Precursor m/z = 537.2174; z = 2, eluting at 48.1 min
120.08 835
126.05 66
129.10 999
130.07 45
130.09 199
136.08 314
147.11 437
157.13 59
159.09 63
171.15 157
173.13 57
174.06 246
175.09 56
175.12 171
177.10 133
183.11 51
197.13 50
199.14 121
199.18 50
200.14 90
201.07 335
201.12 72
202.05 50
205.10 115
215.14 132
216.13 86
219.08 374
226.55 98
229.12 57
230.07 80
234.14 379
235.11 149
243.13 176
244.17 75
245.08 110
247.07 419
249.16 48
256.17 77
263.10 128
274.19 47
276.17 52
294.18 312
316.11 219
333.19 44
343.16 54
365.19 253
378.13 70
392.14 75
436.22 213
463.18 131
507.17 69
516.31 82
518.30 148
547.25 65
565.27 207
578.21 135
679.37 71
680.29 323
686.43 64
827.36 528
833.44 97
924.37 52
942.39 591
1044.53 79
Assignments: 147.11 (y1 +K) | 234.14 (y2 +S) | 365.19 (y3 +M) | 436.22 (y4 +A) | 565.27 (y5 +E) | 680.29 (y6 +D) | 827.36 (y7 +F) | 942.39 (y8 +D) | 247.07 (b2 +MD) | 129.10 (y1-H2O) | 130.09 (y1-NH3) | 216.13 (y2-H2O) | 547.25 (y5-H2O) | 463.18 (y8-NH3^2) | 219.08 (a2) | 235.11 (internal-DF-CO) | 245.08 (internal-DE) | 263.10 (internal-DF) | 316.11 (internal-DEA) | 378.13 (internal-DFD) | 392.14 (internal-FDE) | 507.17 (internal-DFDE) | 120.08 (F immonium)
Best hit: MDFDEAMSK - 99%
Chemical formula: C44H68N10O17S2
Calculated mass: 1072.4205 Da
Matched intensity: 62%
Species: Fervidobacterium pennivorans
Order not shown by the fragments: none

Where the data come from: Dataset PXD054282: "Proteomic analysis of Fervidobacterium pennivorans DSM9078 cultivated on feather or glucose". Source species: Fervidobacterium pennivorans DSM 9078. Sample conditions: strain: DSM 9078; genome: CP003260. For digestion, trypsin was used. Spectra from Orbitrap Exploris 480.